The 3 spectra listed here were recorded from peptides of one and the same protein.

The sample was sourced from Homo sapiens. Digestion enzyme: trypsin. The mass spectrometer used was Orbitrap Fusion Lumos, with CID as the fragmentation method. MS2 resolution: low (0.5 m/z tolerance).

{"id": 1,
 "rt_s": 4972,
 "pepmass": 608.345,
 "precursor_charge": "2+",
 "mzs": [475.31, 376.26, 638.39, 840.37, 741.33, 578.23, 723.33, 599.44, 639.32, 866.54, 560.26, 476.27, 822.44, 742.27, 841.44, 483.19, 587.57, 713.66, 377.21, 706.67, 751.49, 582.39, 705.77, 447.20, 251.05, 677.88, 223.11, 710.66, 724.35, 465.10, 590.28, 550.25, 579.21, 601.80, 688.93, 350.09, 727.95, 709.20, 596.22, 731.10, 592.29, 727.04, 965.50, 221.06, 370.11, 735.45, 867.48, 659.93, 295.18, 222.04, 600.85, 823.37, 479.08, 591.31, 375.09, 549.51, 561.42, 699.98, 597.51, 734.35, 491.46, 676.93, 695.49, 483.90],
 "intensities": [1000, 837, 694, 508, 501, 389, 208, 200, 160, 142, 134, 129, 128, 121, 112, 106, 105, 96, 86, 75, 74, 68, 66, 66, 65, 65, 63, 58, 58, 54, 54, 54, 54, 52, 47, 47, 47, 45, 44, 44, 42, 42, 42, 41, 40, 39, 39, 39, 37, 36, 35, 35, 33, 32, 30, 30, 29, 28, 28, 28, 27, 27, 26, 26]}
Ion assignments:
m/z 376.26: y1 +K(tmt)
m/z 475.31: y2 +V
m/z 638.39: y3 +Y
m/z 751.49: y4 +L
m/z 866.54: y5 +D
m/z 965.50: y6 +V
m/z 483.19: y6 2+
m/z 251.05: b2 +SY
m/z 350.09: b3 +V
m/z 465.10: b4 +D
m/z 578.23: b5 +L
m/z 741.33: b6 +Y
m/z 840.37: b7 +V
m/z 447.20: b4-H2O
m/z 560.26: b5-H2O
m/z 723.33: b6-H2O
m/z 822.44: b7-H2O
m/z 223.11: a2
m/z 550.25: a5
m/z 599.44: parent-H2O 2+
m/z 377.21: y1 13C
m/z 476.27: y2 13C
m/z 561.42: b5-H2O 13C
m/z 579.21: b5 13C
m/z 639.32: y3 13C
m/z 724.35: b6-H2O 13C
m/z 742.27: b6 13C
m/z 823.37: b7-H2O 13C
m/z 841.44: b7 13C
m/z 867.48: y5 13C
Putative peptide: SYVDLYVK(tmt)
ID confidence: 0.99

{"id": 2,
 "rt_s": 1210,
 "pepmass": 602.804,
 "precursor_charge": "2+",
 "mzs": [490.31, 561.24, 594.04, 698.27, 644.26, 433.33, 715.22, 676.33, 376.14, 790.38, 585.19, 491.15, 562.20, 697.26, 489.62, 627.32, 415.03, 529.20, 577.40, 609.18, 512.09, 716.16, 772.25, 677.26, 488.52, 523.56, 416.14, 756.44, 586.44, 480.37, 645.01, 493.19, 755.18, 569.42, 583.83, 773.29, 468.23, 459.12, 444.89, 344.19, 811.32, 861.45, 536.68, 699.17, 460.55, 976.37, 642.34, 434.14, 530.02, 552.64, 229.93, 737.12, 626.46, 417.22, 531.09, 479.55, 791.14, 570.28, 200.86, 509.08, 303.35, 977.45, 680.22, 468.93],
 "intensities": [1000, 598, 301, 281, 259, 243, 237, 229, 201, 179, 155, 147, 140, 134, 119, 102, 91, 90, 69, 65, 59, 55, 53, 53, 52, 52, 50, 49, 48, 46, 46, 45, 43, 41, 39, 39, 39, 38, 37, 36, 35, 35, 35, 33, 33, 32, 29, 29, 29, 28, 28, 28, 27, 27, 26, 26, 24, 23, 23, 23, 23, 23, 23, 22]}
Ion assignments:
m/z 376.14: y1 +K(tmt)
m/z 433.33: y2 +G
m/z 490.31: y3 +G
m/z 561.24: y4 +A
m/z 676.33: y5 +D
m/z 790.38: y6 +N
m/z 861.45: y7 +A
m/z 976.37: y8 +D
m/z 344.19: b3 +LDD
m/z 415.03: b4 +A
m/z 529.20: b5 +N
m/z 644.26: b6 +D
m/z 715.22: b7 +A
m/z 772.25: b8 +G
m/z 512.09: b5-NH3
m/z 697.26: b7-H2O
m/z 698.27: b7-NH3
m/z 755.18: b8-NH3
m/z 811.32: b9-H2O
m/z 594.04: parent-H2O 2+
m/z 434.14: y2 13C
m/z 491.15: y3 13C
m/z 530.02: b5 13C
m/z 562.20: y4 13C
m/z 677.26: y5 13C
m/z 699.17: b7-NH3 13C
m/z 716.16: b7 13C
m/z 977.45: y8 13C
Putative peptide: LDDANDAGGK(tmt)
ID confidence: 0.99

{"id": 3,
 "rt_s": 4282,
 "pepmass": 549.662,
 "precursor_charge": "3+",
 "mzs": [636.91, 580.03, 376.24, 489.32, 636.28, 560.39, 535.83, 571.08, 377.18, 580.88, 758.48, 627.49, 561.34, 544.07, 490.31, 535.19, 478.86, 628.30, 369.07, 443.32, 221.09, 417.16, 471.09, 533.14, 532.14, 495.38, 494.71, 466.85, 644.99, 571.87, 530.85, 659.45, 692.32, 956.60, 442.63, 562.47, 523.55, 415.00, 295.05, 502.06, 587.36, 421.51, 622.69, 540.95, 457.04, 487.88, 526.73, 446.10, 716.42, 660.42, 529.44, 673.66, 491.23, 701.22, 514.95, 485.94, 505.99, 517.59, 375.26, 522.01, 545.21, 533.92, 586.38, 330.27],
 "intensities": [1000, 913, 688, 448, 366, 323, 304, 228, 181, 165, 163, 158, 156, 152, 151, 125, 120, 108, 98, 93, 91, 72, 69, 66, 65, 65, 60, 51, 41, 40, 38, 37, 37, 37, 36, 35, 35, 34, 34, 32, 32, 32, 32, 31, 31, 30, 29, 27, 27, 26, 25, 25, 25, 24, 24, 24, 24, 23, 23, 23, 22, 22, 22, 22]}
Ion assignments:
m/z 376.24: y1 +K(tmt)
m/z 489.32: y2 +L
m/z 560.39: y3 +A
m/z 659.45: y4 +V
m/z 716.42: y5 +G
m/z 586.38: b3 +DK(tmt)L
m/z 494.71: b7 2+
m/z 580.03: b9 2+ +VA
m/z 636.28: b10 2+ +L
m/z 535.19: b8-H2O 2+
m/z 571.08: b9-H2O 2+
m/z 627.49: b10-H2O 2+
m/z 377.18: y1 13C
m/z 490.31: y2 13C
m/z 561.34: y3 13C
Putative peptide: DK(tmt)LDETGVALK(tmt)
ID confidence: 0.99

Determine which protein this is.
DNA topoisomerase 2-beta (TOP2B, Q02880).